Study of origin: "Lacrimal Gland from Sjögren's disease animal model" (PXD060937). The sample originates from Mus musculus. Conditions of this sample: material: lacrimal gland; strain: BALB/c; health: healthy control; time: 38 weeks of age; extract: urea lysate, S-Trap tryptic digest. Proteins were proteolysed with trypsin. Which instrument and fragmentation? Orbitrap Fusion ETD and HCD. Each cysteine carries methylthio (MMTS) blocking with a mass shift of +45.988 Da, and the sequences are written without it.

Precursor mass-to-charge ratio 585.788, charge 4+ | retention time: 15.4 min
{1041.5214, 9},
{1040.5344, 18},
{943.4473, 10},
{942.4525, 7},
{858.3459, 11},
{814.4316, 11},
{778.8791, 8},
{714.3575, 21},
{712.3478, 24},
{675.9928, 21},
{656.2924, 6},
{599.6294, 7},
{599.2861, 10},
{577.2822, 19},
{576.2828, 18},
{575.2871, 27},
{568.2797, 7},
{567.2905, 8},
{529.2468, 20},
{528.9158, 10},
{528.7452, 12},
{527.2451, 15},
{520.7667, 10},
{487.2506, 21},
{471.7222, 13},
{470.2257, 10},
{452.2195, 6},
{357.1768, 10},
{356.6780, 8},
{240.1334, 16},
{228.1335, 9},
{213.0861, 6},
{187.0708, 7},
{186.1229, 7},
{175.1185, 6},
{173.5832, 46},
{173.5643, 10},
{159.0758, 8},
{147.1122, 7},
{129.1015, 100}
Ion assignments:
m/z 129.1015: y1-H2O+
m/z 147.1122: y1+
m/z 159.0758: a2+
m/z 187.0708: b2+
m/z 470.2257: y4-NH3+
m/z 487.2506: y4+
m/z 520.7667: y9++
m/z 527.2451: b5+
m/z 529.2468: b10++
m/z 656.2924: b6+
m/z 675.9928: y18+++
m/z 714.3575: y13++
m/z 778.8791: y14++
m/z 814.4316: y7+
m/z 1040.5344: y9+
Peptide call: GEKPDEKESGDKPEAQKPNEK [firm]
Mods: none; Chemical formula: C97H158N28O39; Matched intensity: 47%; Backbone bonds with an ion: 11 of 20; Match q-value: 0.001; Protein's organism: Mus musculus; Measured neutral mass: 2339.123 Da; Peptide ends: one end was not made by the enzyme; Order not fixed by the main ion series: G1-E2, P4-D5, S9-G10, D11-K12, P13-E14, A15-K17, P18-E20